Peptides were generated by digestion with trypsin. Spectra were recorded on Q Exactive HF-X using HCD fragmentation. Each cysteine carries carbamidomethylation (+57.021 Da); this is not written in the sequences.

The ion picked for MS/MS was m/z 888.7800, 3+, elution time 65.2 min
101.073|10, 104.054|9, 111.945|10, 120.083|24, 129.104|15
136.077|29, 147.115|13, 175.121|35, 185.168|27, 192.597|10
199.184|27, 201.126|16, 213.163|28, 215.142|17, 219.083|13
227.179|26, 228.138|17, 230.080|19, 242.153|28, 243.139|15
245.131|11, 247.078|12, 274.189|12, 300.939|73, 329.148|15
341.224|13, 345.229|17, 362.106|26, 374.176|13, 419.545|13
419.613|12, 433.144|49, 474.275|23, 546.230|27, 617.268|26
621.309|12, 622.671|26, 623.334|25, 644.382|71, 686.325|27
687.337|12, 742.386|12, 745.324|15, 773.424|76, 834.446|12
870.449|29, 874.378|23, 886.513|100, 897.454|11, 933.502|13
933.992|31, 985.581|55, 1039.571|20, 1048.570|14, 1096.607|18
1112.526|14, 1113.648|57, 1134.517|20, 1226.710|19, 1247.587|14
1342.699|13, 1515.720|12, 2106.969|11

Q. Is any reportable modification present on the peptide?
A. The answer is no.

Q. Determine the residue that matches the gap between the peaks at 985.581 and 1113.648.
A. Difference 128.067, in line with glutamine (Q) (residue mass 128.059).

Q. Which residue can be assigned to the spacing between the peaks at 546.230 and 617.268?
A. Gap: 71.038 | Match: alanine (A) | Residue mass: 71.037

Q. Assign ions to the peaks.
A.
- 175.121: y1
- 274.189: y2
- 345.229: y3
- 474.275: y4
- 644.382: y6
- 773.424: y7
- 886.513: y8
- 985.581: y9
- 1113.648: y10
- 1226.710: y11
- 247.078: b2
- 362.106: b3
- 433.144: b4
- 546.230: b5
- 617.268: b6
- 745.324: b7
- 874.378: b8
- 1096.607: y10-NH3
- 219.083: a2
- 185.168: internal VL-CO
- 213.163: internal VL
- 215.142: internal LE-CO
- 228.138: internal QV
- 242.153: internal QI
- 243.139: internal LE
- 329.148: internal AQE
- 341.224: internal IQV
- 101.073: Q immonium
- 104.054: M immonium
- 136.077: Y immonium

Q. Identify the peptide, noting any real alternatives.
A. DMDALAQEYDASQIQVLEGLEAVR (prob. 0.99)

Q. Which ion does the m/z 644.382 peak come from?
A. m/z 644.382 represents y6, namely the last 6 residues (GLEAVR), charge 1+.

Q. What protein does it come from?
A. DNA gyrase subunit B (gyrB, A0AAW9K592, Carnobacterium maltaromaticum), residues 7 to 30.

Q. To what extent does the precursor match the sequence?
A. The calculated m/z comes out at 888.7656, for an error of +16.2 ppm.

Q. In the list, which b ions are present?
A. b2, b3, b4, b5, b6, b7 and b8.